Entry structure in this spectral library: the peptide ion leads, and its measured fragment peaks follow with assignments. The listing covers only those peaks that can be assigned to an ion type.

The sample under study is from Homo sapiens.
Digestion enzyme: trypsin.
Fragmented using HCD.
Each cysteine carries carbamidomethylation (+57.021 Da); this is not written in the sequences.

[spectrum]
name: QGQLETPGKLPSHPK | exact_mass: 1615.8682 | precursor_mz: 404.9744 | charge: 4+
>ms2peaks
101.071, 2370 [a1]
102.055, 4735 [imm(E)]
110.071, 3001 [imm(H)]
129.102, 10000 [y1-H2O]
130.086, 2514 [y1-NH3]
147.112, 4380 [y1]
169.060, 908 [b2-NH3]
186.088, 1515 [b2]
226.154, 1244 [y2-H2O]
244.165, 4207 [y2]
283.177, 1808 [internal PGK]
296.134, 1532 [b3-H2O]
297.118, 3987 [b3-NH3]
314.145, 1942 [b3]
320.857, 1328 [y9³⁺]
322.150, 1117 [internal PSH]
396.263, 1546 [internal PGKL]
409.219, 1100 [b4-H2O]
427.227, 1197 [b4]
480.785, 3630 [y9²⁺]
531.315, 1386 [y10²⁺]
538.260, 836 [b5-H2O]
565.313, 4850 [y5]
678.399, 1526 [y6]
863.507, 952 [y8]
ID confidence: 99%

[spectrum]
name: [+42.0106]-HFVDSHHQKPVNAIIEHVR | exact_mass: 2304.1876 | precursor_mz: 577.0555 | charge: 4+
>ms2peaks
110.071, 1785 [imm(H)]
152.082, 2062 [a1]
175.119, 906 [y1]
180.076, 602 [b1]
206.127, 544 [y3²⁺]
309.135, 623 [b2-H2O]
327.146, 828 [b2]
327.191, 1118 [y5²⁺]
383.733, 693 [y6²⁺]
411.247, 2620 [y3]
490.246, 487 [b12³⁺]
513.920, 1929 [b13³⁺]
515.731, 705 [b8²⁺]
540.290, 4614 [y4]
541.248, 1274 [b4]
551.618, 891 [b14³⁺]
572.554, 1166 [precursor-H2O⁴⁺]
572.803, 2261 [precursor-NH3⁴⁺]
573.052, 1647 [precursor-NH3⁴⁺ isotope]
579.776, 682 [b9²⁺]
588.992, 754 [y15³⁺]
589.326, 912 [y15³⁺ isotope]
638.381, 450 [y11²⁺]
653.374, 10000 [y5]
660.359, 880 [y17³⁺]
668.831, 453 [b11-H2O²⁺]
677.834, 439 [b11²⁺]
709.380, 714 [y18³⁺]
709.713, 1256 [y18³⁺ isotope]
761.373, 1225 [b13-H2O²⁺]
765.335, 498 [b6]
766.459, 1796 [y6]
770.376, 1492 [b13²⁺]
818.414, 558 [b14-NH3²⁺]
826.922, 834 [b14²⁺]
837.495, 1379 [y7]
951.541, 908 [y8]
1147.673, 496 [y10]
ID confidence: 99%

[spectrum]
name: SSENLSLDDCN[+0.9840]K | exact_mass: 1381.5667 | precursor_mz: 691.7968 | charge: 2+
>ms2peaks
129.103, 710 [y1-H2O]
147.078, 903 [a2]
147.114, 334 [y1]
157.062, 1051 [b2-H2O]
175.073, 1042 [b2]
199.073, 547 [internal SE-H2O]
200.141, 354 [internal NL-CO]
201.125, 156 [internal LS]
217.083, 384 [internal SE]
226.084, 544 [internal EN-H2O]
228.136, 611 [internal NL]
244.095, 955 [internal EN]
244.132, 177 [y2-H2O]
286.106, 1725 [b3-H2O]
304.116, 470 [b3]
313.116, 144 [internal SEN-H2O]
331.127, 459 [internal SEN]
400.151, 428 [b4-H2O]
401.134, 692 [b4-NH3]
418.161, 1169 [b4]
422.173, 1227 [y3]
503.250, 717 [a5]
513.235, 159 [b5-H2O]
514.220, 638 [b5-NH3]
531.246, 1461 [b5]
537.200, 1740 [y4]
601.253, 293 [b6-NH3]
652.229, 3027 [y5]
748.289, 133 [y6-NH3]
765.315, 3350 [y6]
834.337, 415 [y7-H2O]
835.317, 502 [y7-NH3]
852.347, 10000 [y7]
947.421, 157 [y8-H2O]
965.432, 2524 [y8]
1062.445, 539 [y9-NH3]
1079.473, 2238 [y9]
1190.519, 281 [y10-H2O]
1191.500, 405 [y10-NH3]
1208.507, 489 [y10]
ID confidence: 99%

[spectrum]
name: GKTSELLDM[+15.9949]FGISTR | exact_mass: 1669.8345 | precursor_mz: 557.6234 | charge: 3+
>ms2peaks
120.082, 3640 [imm(F)]
175.120, 678 [y1]
186.125, 1799 [b2]
189.088, 2043 [internal TS]
217.083, 3030 [internal SE]
263.072, 1376 [internal DM[+15.9949]]
340.693, 881 [y6²⁺]
363.201, 5405 [y3]
376.156, 889 [internal LDM[+15.9949]]
414.209, 1087 [y7²⁺]
471.724, 978 [y8²⁺]
476.285, 2869 [y4]
496.249, 695 [b9²⁺]
503.250, 815 [b5]
528.268, 586 [y9²⁺]
533.308, 10000 [y5]
536.291, 2164 [precursor-CH4SO³⁺]
536.623, 3025 [precursor-CH4SO³⁺ isotope]
551.953, 576 [precursor-NH3³⁺]
598.316, 687 [b6-H2O]
616.336, 2323 [b6]
680.378, 5889 [y6]
729.416, 1731 [b7]
827.411, 955 [y7]
844.442, 1447 [b8]
942.448, 1256 [y8]
991.488, 1482 [b9]
1195.571, 575 [b11]
ID confidence: 99%

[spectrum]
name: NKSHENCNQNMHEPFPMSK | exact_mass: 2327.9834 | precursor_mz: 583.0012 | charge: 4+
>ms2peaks
101.071, 1178 [imm(Q)]
102.055, 2339 [imm(E)]
104.053, 587 [imm(M)]
110.071, 10000 [imm(H)]
120.080, 2179 [imm(F)]
129.102, 5203 [y1-H2O]
130.086, 1576 [y1-NH3]
147.112, 2742 [y1]
216.134, 1473 [y2-H2O]
217.133, 1463 [internal PF-CO]
225.097, 1673 [internal SH]
226.117, 1907 [b2-NH3]
234.143, 4137 [y2]
245.128, 587 [internal PF]
267.108, 1126 [internal HE]
316.132, 676 [internal PMS]
353.681, 1135 [y6²⁺]
462.236, 6834 [y4]
467.235, 1040 [b4]
486.730, 1250 [y8²⁺]
541.884, 616 [b13³⁺]
542.216, 1139 [b13³⁺ isotope]
556.729, 1177 [b9²⁺]
574.235, 1588 [b14³⁺]
578.744, 1434 [precursor-NH3⁴⁺]
578.995, 2717 [precursor-NH3⁴⁺ isotope]
579.247, 1740 [b5-NH3]
613.753, 2008 [b10²⁺]
614.257, 2046 [b10²⁺ isotope]
623.246, 1251 [b15³⁺]
679.268, 1247 [b11²⁺]
696.283, 1239 [y17³⁺]
706.356, 7361 [y6]
738.982, 575 [y18³⁺]
812.317, 1148 [b13²⁺]
817.387, 1155 [y7-H2O]
835.401, 1295 [y7]
934.378, 1962 [b15²⁺]
972.458, 649 [y8]
ID confidence: 99%